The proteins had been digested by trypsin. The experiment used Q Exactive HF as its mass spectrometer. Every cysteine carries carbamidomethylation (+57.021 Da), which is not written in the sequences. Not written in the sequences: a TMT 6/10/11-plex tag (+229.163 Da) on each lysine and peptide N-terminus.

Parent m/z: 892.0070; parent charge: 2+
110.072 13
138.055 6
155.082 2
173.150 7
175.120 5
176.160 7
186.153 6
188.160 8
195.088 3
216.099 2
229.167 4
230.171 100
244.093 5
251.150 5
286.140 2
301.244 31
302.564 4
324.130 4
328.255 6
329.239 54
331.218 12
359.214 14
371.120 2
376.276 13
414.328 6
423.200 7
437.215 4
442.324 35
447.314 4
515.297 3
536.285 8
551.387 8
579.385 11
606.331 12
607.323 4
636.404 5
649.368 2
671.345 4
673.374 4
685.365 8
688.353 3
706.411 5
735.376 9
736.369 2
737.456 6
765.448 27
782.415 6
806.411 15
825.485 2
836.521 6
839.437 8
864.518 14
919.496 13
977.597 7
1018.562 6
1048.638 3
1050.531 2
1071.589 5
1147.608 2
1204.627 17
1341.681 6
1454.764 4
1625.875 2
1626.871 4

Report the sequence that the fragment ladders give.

Precursor (2+) at m/z 892.0070: neutral mass 1781.999 Da.

y series (read from the C-terminus; start 19.018, water plus a proton):
y? 606.331: +587.313 = residues not identified by this step
y? 735.376: +129.045 = E
y? 806.411: +71.035 = A
y? 919.496: +113.085 = L/I
y? 1018.562: +99.066 = V
y? 1147.608: +129.046 = E
y? 1204.627: +57.019 = G
y? 1341.681: +137.054 = H
y? 1454.764: +113.083 = L/I
MH+ exceeds the last y ion by 328.24, corresponding to V with the terminal +229.16

We read the b series from the N-terminus, starting from a proton (1.007):
b1 329.239: +328.232 = V with the terminal +229.16
b2 442.324: +113.085 = L/I
b3 579.385: +137.061 = H
b4 636.404: +57.019 = G
b5 765.448: +129.044 = E
b6 864.518: +99.070 = V
b7 977.597: +113.079 = L/I
b8 1048.638: +71.041 = A

That gives VLHGEVLAE<gap 587.313>; these steps do not settle the rest. L is written for L/I.

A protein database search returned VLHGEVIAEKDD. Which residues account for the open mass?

587.313: K[+229.1629]DD, 587.312 by calculation
Total: 1781.993 Da calculated, 1781.999 Da from the precursor.

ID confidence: confident, 99%
Identified fragments:
110.07 immonium H
195.09 internal HG
230.17 whole tag
251.15 internal LH
286.14 internal GEV
301.24 a1+
324.13 internal HGE
329.24 b1+
414.33 a2+
423.20 internal HGEV
437.22 internal LHGE
442.32 b2+
551.39 a3+
579.39 b3+
606.33 y3+
636.40 b4+
671.35 y10++
673.37 internal AEKD
735.38 y4+
737.46 a5+
765.45 b5+
806.41 y5+
825.49 b11++
836.52 a6+
864.52 b6+
919.50 y6+
977.60 b7+
1018.56 y7+
1048.64 b8+
1147.61 y8+
1204.63 y9+
1341.68 y10+
1454.76 y11+